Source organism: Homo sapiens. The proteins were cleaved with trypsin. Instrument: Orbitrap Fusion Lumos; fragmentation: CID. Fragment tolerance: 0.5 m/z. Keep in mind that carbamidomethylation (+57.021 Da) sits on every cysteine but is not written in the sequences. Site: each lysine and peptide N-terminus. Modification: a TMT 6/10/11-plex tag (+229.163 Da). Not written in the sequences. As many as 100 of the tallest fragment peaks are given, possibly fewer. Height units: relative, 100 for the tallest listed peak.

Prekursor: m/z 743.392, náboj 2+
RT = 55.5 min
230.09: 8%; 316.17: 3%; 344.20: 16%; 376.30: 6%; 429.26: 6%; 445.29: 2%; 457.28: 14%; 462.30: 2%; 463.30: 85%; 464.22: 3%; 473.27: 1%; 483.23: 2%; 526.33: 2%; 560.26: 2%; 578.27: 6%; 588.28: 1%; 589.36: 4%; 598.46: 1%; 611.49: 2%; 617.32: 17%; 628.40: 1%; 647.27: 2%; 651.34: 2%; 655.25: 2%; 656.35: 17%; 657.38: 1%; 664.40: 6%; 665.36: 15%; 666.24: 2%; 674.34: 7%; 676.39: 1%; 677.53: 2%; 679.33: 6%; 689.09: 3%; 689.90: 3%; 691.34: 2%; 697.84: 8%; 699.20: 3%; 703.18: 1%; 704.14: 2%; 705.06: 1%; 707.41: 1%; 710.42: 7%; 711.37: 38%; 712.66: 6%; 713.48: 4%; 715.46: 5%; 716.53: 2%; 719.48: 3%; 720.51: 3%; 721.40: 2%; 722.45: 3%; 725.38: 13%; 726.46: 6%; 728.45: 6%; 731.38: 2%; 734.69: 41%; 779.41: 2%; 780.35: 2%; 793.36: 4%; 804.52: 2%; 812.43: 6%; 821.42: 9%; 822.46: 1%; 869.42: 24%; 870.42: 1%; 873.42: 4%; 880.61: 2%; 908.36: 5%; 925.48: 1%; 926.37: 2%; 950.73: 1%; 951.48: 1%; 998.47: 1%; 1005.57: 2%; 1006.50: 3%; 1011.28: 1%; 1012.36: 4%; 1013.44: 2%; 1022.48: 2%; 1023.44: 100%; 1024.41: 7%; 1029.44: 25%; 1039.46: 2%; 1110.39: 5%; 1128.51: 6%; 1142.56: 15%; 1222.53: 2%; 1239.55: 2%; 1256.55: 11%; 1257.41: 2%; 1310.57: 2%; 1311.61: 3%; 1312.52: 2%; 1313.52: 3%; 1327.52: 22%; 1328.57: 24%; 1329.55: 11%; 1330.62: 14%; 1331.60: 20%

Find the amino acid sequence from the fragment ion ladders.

The precursor's neutral mass is 1484.769 Da, given m/z 743.392 and charge 2+.

Beginning at water plus a proton (19.018), read the y ions from the C-terminus:
y1 376.30: +357.28 = K(+229.16)
y2 463.30: +87.00 = S
y3 578.27: +114.97 = D
y4 665.36: +87.09 = S
y5 812.43: +147.07 = F
y6 869.42: +56.99 = G
y7 1029.44: +160.02 = C(+57.02)
y8 1142.56: +113.12 = L/I
Subtract the last y ion from the whole peptide (MH+): 343.22 = N with the terminal +229.16

We read the b series from the N-terminus, starting from a proton (1.007):
b1 344.20: +343.19 = N with the terminal +229.16
b2 457.28: +113.08 = L/I
b3 617.32: +160.04 = C(+57.02)
b4 674.34: +57.02 = G
b5 821.42: +147.08 = F
b6 908.36: +86.94 = S
b7 1023.44: +115.08 = D
b8 1110.39: +86.95 = S
Whole peptide (MH+, less water) minus the last b ion: 357.38 = K(+229.16)

The matching sequence is NLCGFSDSK, which has a calculated mass of 1484.770 Da. Telling L from I takes more than these masses.

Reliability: 99%
Matched peaks:
m/z 1023.44: b7
m/z 463.30: y2
m/z 734.69: p-18^2
m/z 1029.44: y7
m/z 869.42: y6
m/z 656.35: b4-18
m/z 617.32: b3
m/z 344.20: b1
m/z 665.36: y4
m/z 1142.56: y8
m/z 457.28: b2
m/z 821.42: b5
m/z 1024.41: b7 13C
m/z 674.34: b4
m/z 429.26: a2
m/z 376.30: y1
m/z 812.43: y5
m/z 578.27: y3
m/z 908.36: b6
m/z 1110.39: b8
m/z 793.36: a5
m/z 589.36: a3
m/z 1012.36: y7-17
m/z 1006.50: b7-17
m/z 316.17: a1
m/z 464.22: y2 13C
m/z 647.27: y4-18
m/z 560.26: y3-18
m/z 1005.57: b7-18
m/z 666.24: y4 13C
m/z 1013.44: y7-17 13C
m/z 822.46: b5 13C
m/z 870.42: y6 13C